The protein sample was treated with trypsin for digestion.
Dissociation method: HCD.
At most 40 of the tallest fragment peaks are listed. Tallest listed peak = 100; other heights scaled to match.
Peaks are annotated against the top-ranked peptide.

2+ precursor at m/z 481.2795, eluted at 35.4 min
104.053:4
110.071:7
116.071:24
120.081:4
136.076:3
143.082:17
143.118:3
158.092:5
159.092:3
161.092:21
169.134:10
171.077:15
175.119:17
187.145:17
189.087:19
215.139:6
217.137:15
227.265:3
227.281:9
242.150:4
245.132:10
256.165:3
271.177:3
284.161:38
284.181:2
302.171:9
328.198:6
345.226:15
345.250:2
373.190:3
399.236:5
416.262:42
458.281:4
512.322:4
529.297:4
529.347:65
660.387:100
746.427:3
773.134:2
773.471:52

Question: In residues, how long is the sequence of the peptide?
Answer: 9 amino acid residues.

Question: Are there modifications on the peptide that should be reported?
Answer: No reportable modification.

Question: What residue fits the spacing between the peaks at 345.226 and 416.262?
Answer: Difference 71.036, in line with alanine (A) (residue mass 71.037).

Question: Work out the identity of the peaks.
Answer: 175.119 (y1), 345.226 (y3), 416.262 (y4), 529.347 (y5), 660.387 (y6), 773.471 (y7), 189.087 (b2), 302.171 (b3), 158.092 (y1-NH3), 271.177 (y2-NH3), 328.198 (y3-NH3), 399.236 (y4-NH3), 512.322 (y5-NH3), 171.077 (b2-H2O), 284.161 (b3-H2O), 161.092 (a2), 187.145 (TL-CO internal), 215.139 (TL internal), 217.137 (LM-CO internal), 242.150 (LAG internal), 245.132 (LM internal), 373.190 (MLAG internal), 104.053 (Imm-M)

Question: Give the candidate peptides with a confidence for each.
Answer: STLMLAGIR
Probability: 99%